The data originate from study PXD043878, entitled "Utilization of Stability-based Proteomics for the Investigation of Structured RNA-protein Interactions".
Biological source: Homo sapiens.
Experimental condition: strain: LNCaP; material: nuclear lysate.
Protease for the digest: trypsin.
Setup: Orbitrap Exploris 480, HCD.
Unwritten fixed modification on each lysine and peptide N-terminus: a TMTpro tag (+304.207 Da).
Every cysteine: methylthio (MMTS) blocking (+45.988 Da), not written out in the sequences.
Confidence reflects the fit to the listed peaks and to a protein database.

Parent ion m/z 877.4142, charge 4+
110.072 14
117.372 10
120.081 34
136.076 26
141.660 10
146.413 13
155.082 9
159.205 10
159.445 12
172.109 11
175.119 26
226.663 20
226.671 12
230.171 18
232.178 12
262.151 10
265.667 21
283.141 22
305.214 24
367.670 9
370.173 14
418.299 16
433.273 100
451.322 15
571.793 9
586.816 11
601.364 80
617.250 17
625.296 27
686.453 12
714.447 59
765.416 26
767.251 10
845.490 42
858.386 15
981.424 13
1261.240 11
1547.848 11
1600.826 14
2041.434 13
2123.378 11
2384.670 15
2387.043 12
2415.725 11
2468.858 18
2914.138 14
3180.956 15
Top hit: QPAIMPGQSYGLEDGSCSYKDFSESR (90%)
Modifications: only the fixed ones
Elemental formula: C138[13C]14H234N34[15N]4O50S3
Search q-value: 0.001
Protein's organism: Homo sapiens
Observed mass: 3505.628 Da
Order not fixed by the main ion series: P2-A3, P6-D14, G15-Y19, K20-D21, F22-E24
Labelled peaks:
* 120.08 = immonium F
* 136.08 = immonium Y
* 155.08 = int(PG)
* 175.12 = y1+
* 262.15 = y2+
* 283.14 = int(PGQ)
* 305.21 = tag ion
* 370.17 = int(PGQS)
* 433.27 = b1+
* 586.82 = y7++
* 601.36 = b3+
* 625.30 = y5+
* 686.45 = a4+
* 714.45 = b4+
* 845.49 = b5+
* 858.39 = y12++